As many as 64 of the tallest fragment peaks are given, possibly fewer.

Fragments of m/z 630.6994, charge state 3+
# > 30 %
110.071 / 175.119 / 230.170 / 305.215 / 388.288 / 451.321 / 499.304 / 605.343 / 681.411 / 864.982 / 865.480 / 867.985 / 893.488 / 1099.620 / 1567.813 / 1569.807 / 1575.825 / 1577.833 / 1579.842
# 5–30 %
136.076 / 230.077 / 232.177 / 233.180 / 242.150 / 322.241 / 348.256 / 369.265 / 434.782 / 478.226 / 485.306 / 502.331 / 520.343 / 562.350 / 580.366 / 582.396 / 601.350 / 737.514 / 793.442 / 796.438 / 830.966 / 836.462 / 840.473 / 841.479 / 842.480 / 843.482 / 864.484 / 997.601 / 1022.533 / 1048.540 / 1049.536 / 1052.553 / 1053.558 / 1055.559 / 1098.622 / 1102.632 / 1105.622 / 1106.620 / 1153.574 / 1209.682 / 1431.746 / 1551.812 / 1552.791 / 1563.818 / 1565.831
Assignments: 305.215: cleaved tag; 369.265: b1 2+; 434.782: b2 2+; 451.321: y1; 499.304: b3 2+; 562.350: y2-H2O; 580.366: y2; 605.343: b5 2+; 681.411: y3; 737.514: b1; 796.438: y4; 893.488: y5; 997.601: b3; 1022.533: y6; 1153.574: y7; 1209.682: b5
Best hit: (tmtpro)-K(tmtpro)MEPDTEK(tmtpro) (prob. 99%)
Calculated monoisotopic mass: 1889.0750 Da
Precursor error: +0.7 ppm
Explained intensity: 33%
Bond coverage: 7 of 7
Species: Homo sapiens
Precursor neutral mass: 1889.076 Da
Order not shown by the fragments: none

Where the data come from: Sample source (organism): Homo sapiens. The study extends TMTpro isobaric tagging to a 35-plex set by adding deuterium-containing reporter variants, normalising non-deuterated and deuterated channels as separate sub-plexes joined by a bridge channel. The approach was applied to compare protein expression between human cell lines and to a cysteine chemoproteomics experiment for compounds binding Pin1 cysteine-113. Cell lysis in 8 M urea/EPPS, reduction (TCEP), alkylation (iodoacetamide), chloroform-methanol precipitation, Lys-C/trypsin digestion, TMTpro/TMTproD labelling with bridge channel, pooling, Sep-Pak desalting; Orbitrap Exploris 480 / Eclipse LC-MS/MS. Digestion: trypsin. Fragment ions were generated by HCD.